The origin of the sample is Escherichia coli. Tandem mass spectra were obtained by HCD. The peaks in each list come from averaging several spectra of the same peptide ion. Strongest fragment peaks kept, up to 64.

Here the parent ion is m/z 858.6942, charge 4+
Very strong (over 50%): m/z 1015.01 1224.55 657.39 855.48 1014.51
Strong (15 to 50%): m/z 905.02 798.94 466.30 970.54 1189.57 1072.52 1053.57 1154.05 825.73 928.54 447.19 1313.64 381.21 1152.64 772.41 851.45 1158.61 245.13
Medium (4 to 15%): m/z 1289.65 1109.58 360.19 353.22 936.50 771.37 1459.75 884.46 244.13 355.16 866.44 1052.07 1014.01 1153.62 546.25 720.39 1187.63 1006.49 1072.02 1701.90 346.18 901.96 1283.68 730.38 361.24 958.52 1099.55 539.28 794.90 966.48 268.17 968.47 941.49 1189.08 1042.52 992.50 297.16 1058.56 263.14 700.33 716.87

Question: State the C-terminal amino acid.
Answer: Lysine, written K.

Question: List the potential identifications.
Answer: IMTPEQALSAGVDYM(ox)VIGRPVTQSVDPAQTLK
Reliability: almost certain, 99%
Alternative assignments: none

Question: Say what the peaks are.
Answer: 245.13 (b2) | 297.16 (PAQ internal) | 346.18 (b3) | 355.16 (PEQ internal) | 360.19 (M(ox)VI internal) | 361.24 (y3) | 539.28 (PEQAL internal) | 657.39 (y6) | 700.33 (b6) | 771.37 (b7) | 772.41 (y7) | 798.94 (y15(2+)) | 855.48 (y16(2+)) | 866.44 (b8-18) | 884.46 (b8) | 905.02 (y17(2+)) | 958.52 (y9) | 1042.52 (b10) | 1099.55 (b11) | 1158.61 (y21-17(2+)) | 1187.63 (y11) | 1313.64 (b13)

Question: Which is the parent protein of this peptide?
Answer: Orotidine 5'-phosphate decarboxylase (pyrF, P08244), residues 204 to 235.

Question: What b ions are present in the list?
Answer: b2, b3, b6, b7, b8, b10, b11 and b13.